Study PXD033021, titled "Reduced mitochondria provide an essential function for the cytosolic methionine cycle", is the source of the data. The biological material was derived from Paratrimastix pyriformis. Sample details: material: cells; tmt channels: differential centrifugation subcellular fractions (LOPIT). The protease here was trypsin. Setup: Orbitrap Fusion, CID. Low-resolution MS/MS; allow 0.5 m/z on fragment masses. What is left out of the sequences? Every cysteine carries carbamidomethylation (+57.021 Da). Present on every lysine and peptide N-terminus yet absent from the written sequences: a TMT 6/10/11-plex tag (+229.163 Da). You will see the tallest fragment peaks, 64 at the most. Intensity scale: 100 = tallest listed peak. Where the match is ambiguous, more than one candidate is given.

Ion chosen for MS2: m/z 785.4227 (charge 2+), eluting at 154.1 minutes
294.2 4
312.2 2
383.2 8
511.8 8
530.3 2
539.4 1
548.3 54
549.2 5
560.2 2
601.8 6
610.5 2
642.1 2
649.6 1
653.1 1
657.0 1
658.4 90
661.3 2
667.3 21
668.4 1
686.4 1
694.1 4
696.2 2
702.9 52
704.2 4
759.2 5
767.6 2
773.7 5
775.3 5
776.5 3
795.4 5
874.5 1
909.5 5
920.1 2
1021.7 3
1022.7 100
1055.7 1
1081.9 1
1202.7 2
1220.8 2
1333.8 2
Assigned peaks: 548.3 [y5] | 661.3 [y6 +I] | 775.3 [y7 +N] | 696.2 [b4] | 795.4 [b5 +V] | 909.5 [b6 +N] | 1022.7 [b7 +I] | 511.8 [b7 2+] | 667.3 [b10 2+ +PTI] | 530.3 [y5-H2O] | 549.2 [y5 isotope]
Peptide call: ESSYVNIPTIAF (prob. 99%)
Modified residues: only the fixed ones; Formula: C70[13C]4H113N14[15N]O22; Explained intensity: 50%; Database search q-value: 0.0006; Protein: Small ribosomal subunit protein uS2 (PAPYR_6278, A0ABQ8UFG5); Position in protein: 447-458; Observed mass: 1568.831 Da; Peptide ends: one end was not made by the enzyme; Residues whose order the peaks leave open: E1-Y4, P8-I10, A11-F12